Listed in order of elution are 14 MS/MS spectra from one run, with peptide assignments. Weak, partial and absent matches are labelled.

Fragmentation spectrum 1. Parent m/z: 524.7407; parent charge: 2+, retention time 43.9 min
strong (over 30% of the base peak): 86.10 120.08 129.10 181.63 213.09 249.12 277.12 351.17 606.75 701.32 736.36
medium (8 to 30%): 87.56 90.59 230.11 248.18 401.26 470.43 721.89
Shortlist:
1) FEAPDMKPN (prob. 70%)
Ions assigned:
y2: 230.11
y6: 701.32
y6^2: 351.17
b2: 277.12
y2-17: 213.09
a2: 249.12
immonium F: 120.08

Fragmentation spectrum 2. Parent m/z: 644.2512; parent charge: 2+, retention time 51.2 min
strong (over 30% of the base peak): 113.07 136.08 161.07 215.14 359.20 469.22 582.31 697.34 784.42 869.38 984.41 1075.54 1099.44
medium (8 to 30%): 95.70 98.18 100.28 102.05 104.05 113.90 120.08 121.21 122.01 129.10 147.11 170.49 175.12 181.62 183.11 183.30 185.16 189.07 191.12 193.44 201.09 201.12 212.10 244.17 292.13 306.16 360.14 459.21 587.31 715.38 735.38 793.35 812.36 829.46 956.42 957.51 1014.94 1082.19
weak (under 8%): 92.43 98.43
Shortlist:
1) GMDDGDDIYMR (prob. 99%)
Ions assigned:
y1: 175.12
y2: 306.16
y3: 469.22
y4: 582.31
y5: 697.34
y6: 812.36
y7: 869.38
y8: 984.41
y9: 1099.44
b2: 189.07
a2: 161.07
immonium M: 104.05
immonium Y: 136.08

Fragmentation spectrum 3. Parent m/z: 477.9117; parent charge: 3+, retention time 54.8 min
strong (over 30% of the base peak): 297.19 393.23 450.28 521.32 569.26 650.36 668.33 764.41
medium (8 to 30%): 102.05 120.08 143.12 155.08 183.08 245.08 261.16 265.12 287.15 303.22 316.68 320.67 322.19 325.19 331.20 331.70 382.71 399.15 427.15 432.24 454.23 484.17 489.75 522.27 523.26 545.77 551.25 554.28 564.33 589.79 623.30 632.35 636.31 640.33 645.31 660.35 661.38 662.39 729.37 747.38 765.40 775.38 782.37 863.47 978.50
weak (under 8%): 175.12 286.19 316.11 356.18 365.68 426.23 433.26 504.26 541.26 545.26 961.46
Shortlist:
1) GLT(-18.01)AEDVNEAFRK (prob. 85%)
Ions assigned:
y2: 303.22
y3: 450.28
y4: 521.32
y4^2: 261.16
y5: 650.36
y6: 764.41
y6^2: 382.71
y7: 863.47
y7^2: 432.24
y8: 978.50
y8^2: 489.75
y9^2: 554.28
y10^2: 589.79
b4: 325.19
b5: 454.23
b6: 569.26
b7: 668.33
b8: 782.37
y2-17: 286.19
y3-17: 433.26
y5-18: 632.35
y5-18^2: 316.68
y6-17: 747.38
y9-18^2: 545.26
y9-17^2: 545.77
b6-18: 551.25
a2: 143.12
a4: 297.19
a5: 426.23
a6: 541.26
a7: 640.33
T(-18.01)A internal: 155.08
ED internal: 245.08
AED internal: 316.11
T(-18.01)AED internal: 399.15
EAFR internal: 504.26
immonium E: 102.05
immonium F: 120.08

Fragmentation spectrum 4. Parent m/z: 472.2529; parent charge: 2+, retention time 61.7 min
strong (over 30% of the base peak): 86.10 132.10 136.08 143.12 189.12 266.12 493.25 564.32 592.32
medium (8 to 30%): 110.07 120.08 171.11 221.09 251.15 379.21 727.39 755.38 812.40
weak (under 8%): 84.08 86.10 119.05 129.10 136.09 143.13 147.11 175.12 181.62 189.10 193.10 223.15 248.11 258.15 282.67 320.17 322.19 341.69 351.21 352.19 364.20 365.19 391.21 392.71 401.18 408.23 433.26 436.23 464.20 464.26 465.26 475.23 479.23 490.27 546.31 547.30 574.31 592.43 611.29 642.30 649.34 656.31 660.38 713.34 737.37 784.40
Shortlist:
1) GAHLGGVYGL (prob. 99%)
Ions assigned:
y1: 132.10
y2: 189.12
y3: 352.19
b3: 266.12
b4: 379.21
b5: 436.23
b6: 493.25
b7: 592.32
b8: 755.38
b9: 812.40
y2-18: 171.11
b3-18: 248.11
b7-18: 574.31
b8-18: 737.37
a4: 351.21
a5: 408.23
a6: 465.26
a7: 564.32
a8: 727.39
a9: 784.40
YG-28 internal: 193.10
YG internal: 221.09
HL-28 internal: 223.15
HL internal: 251.15
AHL internal: 322.19
HLGG internal: 365.19
immonium L/I: 86.10
immonium H: 110.07
immonium Y: 136.08

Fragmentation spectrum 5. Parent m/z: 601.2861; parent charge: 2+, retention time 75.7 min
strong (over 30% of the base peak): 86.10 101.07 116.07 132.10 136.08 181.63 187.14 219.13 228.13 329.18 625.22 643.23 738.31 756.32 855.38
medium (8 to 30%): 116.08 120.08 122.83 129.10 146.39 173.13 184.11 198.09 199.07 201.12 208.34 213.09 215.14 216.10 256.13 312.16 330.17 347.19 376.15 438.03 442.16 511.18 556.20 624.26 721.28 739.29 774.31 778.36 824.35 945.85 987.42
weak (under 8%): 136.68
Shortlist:
1) NPDDGGSIVQSL (prob. 99%)
Ions assigned:
y1: 132.10
y2: 219.13
y3: 347.19
b6: 556.20
b7: 643.23
b8: 756.32
b9: 855.38
y2-18: 201.12
y3-18: 329.18
y3-17: 330.17
b7-18: 625.22
b8-18: 738.31
b8-17: 739.29
a2: 184.11
QS-18 internal: 198.09
PD internal: 213.09
QS internal: 216.10
VQ internal: 228.13
immonium L/I: 86.10
immonium Q: 101.07

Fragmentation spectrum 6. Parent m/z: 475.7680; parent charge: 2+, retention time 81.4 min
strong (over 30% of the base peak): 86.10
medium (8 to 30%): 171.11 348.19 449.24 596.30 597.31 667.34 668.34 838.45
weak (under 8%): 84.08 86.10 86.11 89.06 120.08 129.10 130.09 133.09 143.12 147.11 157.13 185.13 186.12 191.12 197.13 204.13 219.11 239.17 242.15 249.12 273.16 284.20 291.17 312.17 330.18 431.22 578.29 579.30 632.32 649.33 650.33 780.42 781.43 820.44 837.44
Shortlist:
1) IGIAFTGSGK (prob. 99%)
Ions assigned:
y1: 147.11
y2: 204.13
y3: 291.17
y4: 348.19
y5: 449.24
y6: 596.30
y7: 667.34
y8: 780.42
y9: 837.44
b2: 171.11
b3: 284.20
y1-18: 129.10
y1-17: 130.09
y2-18: 186.12
y3-18: 273.16
y4-18: 330.18
y5-18: 431.22
y6-18: 578.29
y7-18: 649.33
a2: 143.12
IA-28 internal: 157.13
IA internal: 185.13
AF-28 internal: 191.12
AF internal: 219.11
GIA internal: 242.15
FT internal: 249.12
immonium K-17: 84.08
immonium L/I: 86.10
immonium F: 120.08

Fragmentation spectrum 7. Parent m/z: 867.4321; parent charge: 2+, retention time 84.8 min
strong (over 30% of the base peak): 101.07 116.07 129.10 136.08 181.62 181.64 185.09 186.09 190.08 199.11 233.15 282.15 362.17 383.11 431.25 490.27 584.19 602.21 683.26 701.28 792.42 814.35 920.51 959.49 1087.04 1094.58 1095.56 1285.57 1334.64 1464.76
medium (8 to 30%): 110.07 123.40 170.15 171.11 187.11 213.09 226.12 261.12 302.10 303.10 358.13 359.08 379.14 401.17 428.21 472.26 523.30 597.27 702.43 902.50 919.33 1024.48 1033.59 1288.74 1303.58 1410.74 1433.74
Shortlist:
1) DGQGEDVIKPYTPTTL (prob. 99%)
Ions assigned:
y2: 233.15
y4: 431.25
y7: 792.42
y8: 920.51
y9: 1033.59
y13: 1433.74
b4: 358.13
b6: 602.21
b7: 701.28
b8: 814.35
y8-18: 902.50
b6-18: 584.19
b7-18: 683.26
GED internal: 302.10
GEDV internal: 401.17
KPYT internal: 490.27
immonium Q: 101.07
immonium Y: 136.08

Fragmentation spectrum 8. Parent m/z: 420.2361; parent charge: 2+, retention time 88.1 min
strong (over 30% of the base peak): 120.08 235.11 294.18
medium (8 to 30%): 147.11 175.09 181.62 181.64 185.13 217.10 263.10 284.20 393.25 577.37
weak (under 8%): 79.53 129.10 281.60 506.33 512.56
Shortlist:
1) DFALVFK (prob. 99%)
Ions assigned:
y1: 147.11
y2: 294.18
y3: 393.25
y5: 577.37
b2: 263.10
y1-18: 129.10
a2: 235.11
AL internal: 185.13
ALV internal: 284.20
immonium F: 120.08

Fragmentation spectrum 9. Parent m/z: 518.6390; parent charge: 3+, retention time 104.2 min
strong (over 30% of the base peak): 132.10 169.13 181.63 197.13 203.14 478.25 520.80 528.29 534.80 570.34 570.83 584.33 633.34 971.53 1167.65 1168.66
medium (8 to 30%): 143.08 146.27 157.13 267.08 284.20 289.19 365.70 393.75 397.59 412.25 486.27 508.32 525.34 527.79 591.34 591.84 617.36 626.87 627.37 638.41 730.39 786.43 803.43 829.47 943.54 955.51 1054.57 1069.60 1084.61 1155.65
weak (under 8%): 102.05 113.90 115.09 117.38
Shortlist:
1) VPPVVEHAPAGLIAAL (prob. 90%)
Ions assigned:
y1: 132.10
y2: 203.14
b2: 197.13
b8: 829.47
b11: 1054.57
b11^2: 527.79
b12: 1167.65
b12^2: 584.33
a2: 169.13
GLI internal: 284.20
PVVEHA internal: 633.34
immonium E: 102.05

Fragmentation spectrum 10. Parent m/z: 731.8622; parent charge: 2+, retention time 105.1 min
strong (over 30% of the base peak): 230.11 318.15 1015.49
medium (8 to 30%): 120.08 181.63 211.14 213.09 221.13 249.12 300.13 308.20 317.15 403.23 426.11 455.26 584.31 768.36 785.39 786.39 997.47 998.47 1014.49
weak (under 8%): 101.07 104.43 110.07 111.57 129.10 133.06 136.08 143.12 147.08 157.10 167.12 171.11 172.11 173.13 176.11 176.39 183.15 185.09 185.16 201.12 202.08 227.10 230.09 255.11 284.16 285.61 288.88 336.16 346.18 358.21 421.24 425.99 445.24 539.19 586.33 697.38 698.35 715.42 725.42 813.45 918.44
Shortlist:
1) FTSLPPLFENSPN (prob. 99%)
Ions assigned:
y1: 133.06
y2: 230.11
y3: 317.15
y9: 1014.49
b2: 249.12
b3: 336.16
y2-17: 213.09
y9-17: 997.47
b3-18: 318.15
a2: 221.13
LPP internal: 308.20
PLF internal: 358.21
PPLF internal: 455.26
PPLFE internal: 584.31
PPLFEN internal: 698.35
immonium F: 120.08
y9-17+i: 998.47

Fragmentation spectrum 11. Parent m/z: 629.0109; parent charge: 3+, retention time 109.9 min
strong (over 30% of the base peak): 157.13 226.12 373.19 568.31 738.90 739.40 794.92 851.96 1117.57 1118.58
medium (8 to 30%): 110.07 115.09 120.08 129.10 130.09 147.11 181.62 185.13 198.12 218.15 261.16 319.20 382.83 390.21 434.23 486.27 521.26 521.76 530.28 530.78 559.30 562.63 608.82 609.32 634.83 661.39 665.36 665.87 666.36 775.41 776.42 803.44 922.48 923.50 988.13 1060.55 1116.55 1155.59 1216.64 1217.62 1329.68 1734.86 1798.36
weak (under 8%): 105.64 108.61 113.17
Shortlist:
1) AIPQFLVGHFDILDTAK (prob. 99%)
Ions assigned:
y1: 147.11
y2: 218.15
y3: 319.20
y4: 434.23
y7: 775.41
y8: 922.48
y9^2: 530.28
y10: 1116.55
b2: 185.13
y1-18: 129.10
y1-17: 130.09
y9-17^2: 521.76
a2: 157.13
PQF internal: 373.19
immonium H: 110.07
immonium F: 120.08
y9^2+i: 530.78

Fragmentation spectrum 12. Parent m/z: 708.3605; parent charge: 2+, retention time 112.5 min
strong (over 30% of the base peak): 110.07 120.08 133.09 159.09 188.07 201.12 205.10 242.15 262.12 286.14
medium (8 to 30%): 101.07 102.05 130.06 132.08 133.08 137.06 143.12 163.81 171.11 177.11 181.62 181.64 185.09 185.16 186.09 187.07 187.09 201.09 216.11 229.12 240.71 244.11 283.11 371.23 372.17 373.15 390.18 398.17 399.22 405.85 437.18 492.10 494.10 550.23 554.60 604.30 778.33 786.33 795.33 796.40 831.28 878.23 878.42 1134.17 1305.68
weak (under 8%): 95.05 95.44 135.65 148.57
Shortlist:
1) DLGIAENTVLQGW (prob. 99%)
Ions assigned:
y1: 205.10
y2: 262.12
y3: 390.18
b2: 229.12
b3: 286.14
b4: 399.22
y1-18: 187.09
y2-18: 244.11
y3-18: 372.17
y3-17: 373.15
a2: 201.12
a4: 371.23
GIA internal: 242.15
immonium Q: 101.07
immonium E: 102.05
immonium W: 159.09

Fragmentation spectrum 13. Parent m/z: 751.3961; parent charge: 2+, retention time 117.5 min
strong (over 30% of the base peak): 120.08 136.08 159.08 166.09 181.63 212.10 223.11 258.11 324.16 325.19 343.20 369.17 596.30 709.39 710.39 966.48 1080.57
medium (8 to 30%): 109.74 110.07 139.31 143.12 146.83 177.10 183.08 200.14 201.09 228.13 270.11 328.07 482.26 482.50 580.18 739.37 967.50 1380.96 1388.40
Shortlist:
1) EAGIPDGVLNIVTGF (prob. 99%)
Ions assigned:
y1: 166.09
y2: 223.11
y3: 324.16
b2: 201.09
b3: 258.11
b8: 739.37
b10: 966.48
b2-18: 183.08
PDG internal: 270.11
PDGV internal: 369.17
PDGVLN internal: 596.30
immonium F: 120.08

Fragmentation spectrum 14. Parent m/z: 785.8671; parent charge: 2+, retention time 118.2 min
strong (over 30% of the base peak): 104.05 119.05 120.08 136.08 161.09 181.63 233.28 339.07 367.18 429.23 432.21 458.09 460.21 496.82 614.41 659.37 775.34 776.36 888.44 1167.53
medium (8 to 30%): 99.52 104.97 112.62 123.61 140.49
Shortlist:
1) DTSGVSEVIYDMIAA (prob. 85%)
Ions assigned:
y2: 161.09
b5: 460.21
b8: 775.34
b9: 888.44
a5: 432.21
immonium M: 104.05
immonium Y: 136.08

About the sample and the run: Biological source: Arabidopsis thaliana. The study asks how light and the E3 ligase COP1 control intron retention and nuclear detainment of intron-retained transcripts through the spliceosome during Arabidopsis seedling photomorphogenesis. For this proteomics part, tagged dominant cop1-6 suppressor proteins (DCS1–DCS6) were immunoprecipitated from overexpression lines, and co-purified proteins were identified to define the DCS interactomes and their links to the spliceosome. Sample conditions: genotype: DCS2 overexpression (YFP tag); treatment: immunoprecipitation bait DCS2 (YFP tag). Enzymatic digestion was performed using trypsin. The fragmentation method was HCD, and the measurements were made on Orbitrap Fusion.